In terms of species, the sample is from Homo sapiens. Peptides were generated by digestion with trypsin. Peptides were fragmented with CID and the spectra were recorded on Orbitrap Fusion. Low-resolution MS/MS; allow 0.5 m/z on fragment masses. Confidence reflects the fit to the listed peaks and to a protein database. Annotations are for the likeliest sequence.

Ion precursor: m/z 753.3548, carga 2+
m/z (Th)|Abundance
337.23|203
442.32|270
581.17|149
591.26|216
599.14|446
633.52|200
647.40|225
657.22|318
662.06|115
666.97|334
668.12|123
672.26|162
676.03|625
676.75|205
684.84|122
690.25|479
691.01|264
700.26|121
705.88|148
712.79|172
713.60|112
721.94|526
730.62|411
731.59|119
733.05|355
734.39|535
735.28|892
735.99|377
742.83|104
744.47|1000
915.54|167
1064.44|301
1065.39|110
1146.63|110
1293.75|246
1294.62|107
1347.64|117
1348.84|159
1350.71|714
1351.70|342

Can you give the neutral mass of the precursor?
Take the m/z, subtract 1.00728, multiply what remains by 2, and you get 1504.695 Da.

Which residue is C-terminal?
Residue: histidine (H).

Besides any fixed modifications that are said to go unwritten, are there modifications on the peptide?
Yes. To be listed: a TMTpro tag on the N-terminus.

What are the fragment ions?
442.32 [b1+], 591.26 [y6+], 647.40 [b11++], 676.03 [b12++], 730.62 [b5+], 731.59 [b5+ isotope], 744.47 [precursor-H2O++], 915.54 [b7+], 1064.44 [y12+], 1065.39 [y12+ isotope], 1146.63 [b10+], 1293.75 [b11+], 1294.62 [b11+ isotope], 1350.71 [b12+], 1351.70 [b12+ isotope]

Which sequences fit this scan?
[+304.2071]-HGSGSGQSSGFGH
Est. probability: 99%